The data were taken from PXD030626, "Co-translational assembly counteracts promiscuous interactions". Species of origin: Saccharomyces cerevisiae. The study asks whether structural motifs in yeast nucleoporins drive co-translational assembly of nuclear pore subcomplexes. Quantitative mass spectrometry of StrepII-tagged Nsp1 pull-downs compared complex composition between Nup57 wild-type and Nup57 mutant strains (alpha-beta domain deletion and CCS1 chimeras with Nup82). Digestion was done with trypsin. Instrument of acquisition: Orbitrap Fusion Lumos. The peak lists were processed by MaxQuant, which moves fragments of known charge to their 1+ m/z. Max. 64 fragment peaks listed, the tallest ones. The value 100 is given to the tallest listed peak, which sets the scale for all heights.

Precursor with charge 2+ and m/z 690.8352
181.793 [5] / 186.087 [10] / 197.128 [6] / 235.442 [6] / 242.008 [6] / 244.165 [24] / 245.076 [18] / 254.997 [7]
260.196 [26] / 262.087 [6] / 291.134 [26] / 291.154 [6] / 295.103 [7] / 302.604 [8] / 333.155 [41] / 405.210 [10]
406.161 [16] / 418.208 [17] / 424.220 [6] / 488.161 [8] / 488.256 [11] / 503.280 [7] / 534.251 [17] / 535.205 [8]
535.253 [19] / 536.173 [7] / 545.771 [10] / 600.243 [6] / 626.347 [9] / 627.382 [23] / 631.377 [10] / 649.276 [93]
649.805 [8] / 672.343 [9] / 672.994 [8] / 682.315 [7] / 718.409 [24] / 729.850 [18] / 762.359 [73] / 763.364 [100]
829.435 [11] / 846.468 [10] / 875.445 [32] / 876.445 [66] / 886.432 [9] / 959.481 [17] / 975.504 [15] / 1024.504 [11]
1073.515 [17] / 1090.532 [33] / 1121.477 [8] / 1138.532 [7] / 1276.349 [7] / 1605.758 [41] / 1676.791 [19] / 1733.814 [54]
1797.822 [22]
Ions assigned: 260.20 y(2) +LK, 503.28 y(4) +NE, 631.38 y(5) +K, 718.41 y(6) +S, 846.47 y(7) +Q, 975.50 y(8) +E, 488.26 y(8)++, 1090.53 y(9) +D, 545.77 y(9)++, 291.13 b(2) +[Formyl]-YV, 406.16 b(3) +D, 535.21 b(4) +E, 1121.48 b(9), 829.44 y(7)-NH3, 1073.52 y(9)-NH3, 682.32 p-NH3++
Candidates, best first:
* [Formyl]-YVDEQSKNELK 0.80
* something else 0.20